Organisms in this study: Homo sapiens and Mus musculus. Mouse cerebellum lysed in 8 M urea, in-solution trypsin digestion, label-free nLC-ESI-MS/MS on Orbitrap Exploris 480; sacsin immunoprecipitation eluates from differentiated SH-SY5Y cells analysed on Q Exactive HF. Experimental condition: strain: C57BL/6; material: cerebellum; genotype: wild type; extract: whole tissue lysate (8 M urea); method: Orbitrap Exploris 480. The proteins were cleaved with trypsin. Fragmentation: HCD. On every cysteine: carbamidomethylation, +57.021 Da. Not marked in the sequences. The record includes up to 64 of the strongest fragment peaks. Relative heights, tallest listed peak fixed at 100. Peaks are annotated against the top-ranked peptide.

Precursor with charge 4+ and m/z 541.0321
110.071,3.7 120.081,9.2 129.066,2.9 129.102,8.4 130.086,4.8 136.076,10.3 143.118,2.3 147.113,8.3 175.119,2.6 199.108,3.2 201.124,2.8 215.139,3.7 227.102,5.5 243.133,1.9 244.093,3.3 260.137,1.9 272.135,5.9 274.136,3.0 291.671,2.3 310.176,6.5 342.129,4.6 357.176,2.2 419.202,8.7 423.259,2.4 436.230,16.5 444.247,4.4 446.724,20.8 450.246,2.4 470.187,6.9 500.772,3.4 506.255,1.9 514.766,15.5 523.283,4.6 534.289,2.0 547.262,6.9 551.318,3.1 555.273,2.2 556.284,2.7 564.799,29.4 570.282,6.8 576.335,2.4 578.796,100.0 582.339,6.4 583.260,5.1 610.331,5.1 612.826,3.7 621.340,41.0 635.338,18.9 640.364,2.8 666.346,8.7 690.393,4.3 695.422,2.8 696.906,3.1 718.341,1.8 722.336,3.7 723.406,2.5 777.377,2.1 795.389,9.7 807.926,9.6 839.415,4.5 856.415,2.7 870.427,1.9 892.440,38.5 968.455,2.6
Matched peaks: 120.081 -> F immonium; 129.102 -> y1-H2O; 130.086 -> y1-NH3; 136.076 -> Y immonium; 147.113 -> y1; 199.108 -> PE-CO internal; 227.102 -> PE internal; 244.093 -> DQ internal; 272.135 -> b2; 274.136 -> b4++; 310.176 -> y2; 342.129 -> PED internal; 357.176 -> DQL internal; 419.202 -> b3; 423.259 -> y3; 446.724 -> y7++; 450.246 -> b7++; 470.187 -> PEDQ internal; 506.255 -> b8-NH3++; 514.766 -> b8++; 534.289 -> y4-NH3; 547.262 -> b4; 551.318 -> y4; 570.282 -> b9-NH3++; 578.796 -> b9++; 610.331 -> PVREQ internal; 635.338 -> b10++; 666.346 -> y5; 777.377 -> y6-H2O; 795.389 -> y6; 807.926 -> y13++; 892.440 -> y7
Candidates, best first:
* RDFQPVREQIPEDQLYK (confidence 99%)
PTMs: none; Elemental formula: C96H149N27O30; Precursor error: +1.4 ppm; Cleavages seen: 13 of 16; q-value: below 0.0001; Organism: Mus musculus; Precursor neutral mass: 2160.099 Da